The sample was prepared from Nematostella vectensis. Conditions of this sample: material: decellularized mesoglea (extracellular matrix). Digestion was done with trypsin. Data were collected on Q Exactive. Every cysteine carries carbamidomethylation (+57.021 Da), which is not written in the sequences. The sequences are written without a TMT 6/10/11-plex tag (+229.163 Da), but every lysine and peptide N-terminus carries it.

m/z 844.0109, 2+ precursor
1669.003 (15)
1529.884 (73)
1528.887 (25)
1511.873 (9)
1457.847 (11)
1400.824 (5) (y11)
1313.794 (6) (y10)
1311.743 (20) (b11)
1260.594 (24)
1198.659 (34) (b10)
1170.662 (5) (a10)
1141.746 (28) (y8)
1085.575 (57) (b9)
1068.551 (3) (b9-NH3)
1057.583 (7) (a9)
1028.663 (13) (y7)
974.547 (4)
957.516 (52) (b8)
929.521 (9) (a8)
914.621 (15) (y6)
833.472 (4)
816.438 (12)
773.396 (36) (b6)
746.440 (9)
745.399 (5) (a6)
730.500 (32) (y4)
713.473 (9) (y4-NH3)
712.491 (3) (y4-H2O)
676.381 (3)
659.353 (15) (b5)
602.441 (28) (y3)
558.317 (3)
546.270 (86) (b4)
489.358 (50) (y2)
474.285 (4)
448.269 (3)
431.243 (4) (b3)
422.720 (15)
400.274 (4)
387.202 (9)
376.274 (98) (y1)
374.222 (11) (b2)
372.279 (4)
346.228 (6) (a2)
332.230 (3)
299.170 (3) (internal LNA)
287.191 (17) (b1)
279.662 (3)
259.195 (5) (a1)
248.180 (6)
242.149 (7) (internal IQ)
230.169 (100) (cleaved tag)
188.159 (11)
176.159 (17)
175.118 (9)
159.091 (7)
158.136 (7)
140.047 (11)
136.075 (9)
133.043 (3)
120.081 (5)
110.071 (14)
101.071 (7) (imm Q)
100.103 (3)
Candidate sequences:
1) GSGDLNAIQIIK (99%)
Molecular formula: C69[13C]8H133N17[15N]2O22
Precursor mass error: -0.5 ppm
Matched intensity: 69%
Bonds covered: 10 of 11
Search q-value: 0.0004
Precursor neutral mass: 1686.007 Da
Residues whose order the peaks leave open: A7-I8